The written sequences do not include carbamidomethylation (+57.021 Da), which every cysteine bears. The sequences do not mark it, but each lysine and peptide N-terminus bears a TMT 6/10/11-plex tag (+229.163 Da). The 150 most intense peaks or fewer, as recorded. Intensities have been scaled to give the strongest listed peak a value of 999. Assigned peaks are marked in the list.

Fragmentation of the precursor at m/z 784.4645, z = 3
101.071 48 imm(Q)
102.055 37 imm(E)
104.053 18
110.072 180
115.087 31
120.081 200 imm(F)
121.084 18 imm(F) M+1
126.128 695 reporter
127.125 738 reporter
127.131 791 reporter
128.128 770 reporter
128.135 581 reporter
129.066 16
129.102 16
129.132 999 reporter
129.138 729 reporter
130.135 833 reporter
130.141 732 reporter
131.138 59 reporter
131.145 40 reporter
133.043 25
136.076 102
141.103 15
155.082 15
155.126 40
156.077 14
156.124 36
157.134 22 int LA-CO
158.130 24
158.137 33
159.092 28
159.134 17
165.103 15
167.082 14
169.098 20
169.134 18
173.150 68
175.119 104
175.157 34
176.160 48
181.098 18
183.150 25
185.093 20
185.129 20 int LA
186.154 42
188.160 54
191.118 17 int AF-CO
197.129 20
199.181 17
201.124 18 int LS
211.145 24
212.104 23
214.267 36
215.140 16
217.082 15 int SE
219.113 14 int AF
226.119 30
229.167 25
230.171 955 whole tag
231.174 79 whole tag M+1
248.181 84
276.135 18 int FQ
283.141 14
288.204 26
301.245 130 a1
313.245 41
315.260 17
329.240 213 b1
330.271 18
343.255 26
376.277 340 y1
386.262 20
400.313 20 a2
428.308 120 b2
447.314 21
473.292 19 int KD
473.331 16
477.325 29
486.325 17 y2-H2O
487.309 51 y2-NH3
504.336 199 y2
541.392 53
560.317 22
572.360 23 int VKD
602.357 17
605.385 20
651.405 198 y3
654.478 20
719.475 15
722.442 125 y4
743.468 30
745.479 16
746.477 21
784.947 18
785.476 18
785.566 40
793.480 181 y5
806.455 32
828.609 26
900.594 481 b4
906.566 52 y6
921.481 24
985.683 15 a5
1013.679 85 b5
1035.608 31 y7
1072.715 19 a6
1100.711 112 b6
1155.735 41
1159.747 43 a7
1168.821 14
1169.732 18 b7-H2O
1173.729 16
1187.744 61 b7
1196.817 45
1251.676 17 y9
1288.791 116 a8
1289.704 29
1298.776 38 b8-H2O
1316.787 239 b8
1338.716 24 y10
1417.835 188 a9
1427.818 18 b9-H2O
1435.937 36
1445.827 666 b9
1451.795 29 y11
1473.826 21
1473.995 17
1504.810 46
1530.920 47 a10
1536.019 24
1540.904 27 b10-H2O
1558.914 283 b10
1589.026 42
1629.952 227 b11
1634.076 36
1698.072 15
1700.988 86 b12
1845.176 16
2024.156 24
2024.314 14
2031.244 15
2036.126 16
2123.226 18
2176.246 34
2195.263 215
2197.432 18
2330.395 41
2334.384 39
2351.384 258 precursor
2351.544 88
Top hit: VVKDLSSEELAAFQK - 99%
Mods: only the fixed ones; Calculated monoisotopic mass: 2350.3716 Da; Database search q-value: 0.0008; Species: Homo sapiens; Order not shown by the fragments: K3-D4

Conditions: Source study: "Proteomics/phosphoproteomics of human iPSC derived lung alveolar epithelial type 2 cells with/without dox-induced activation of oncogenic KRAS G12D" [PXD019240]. This one is from Homo sapiens. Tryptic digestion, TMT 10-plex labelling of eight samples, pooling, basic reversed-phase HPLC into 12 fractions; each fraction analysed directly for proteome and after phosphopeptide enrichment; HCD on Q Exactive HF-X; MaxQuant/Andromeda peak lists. Sample details: strain: iPSC line with NKX2-1 GFP and SFTPC tdTomato reporters; material: iPSC-derived alveolar epithelial type 2 cells; genotype: doxycycline-inducible KRAS G12D in AAVS1; extract: whole proteome; tmt mix: doxycycline vs vehicle. Digestion was done with trypsin. Analysis was carried out on Q Exactive HF-X. Multiply charged fragments may be listed at their singly charged m/z, since the data were charge-deconvoluted.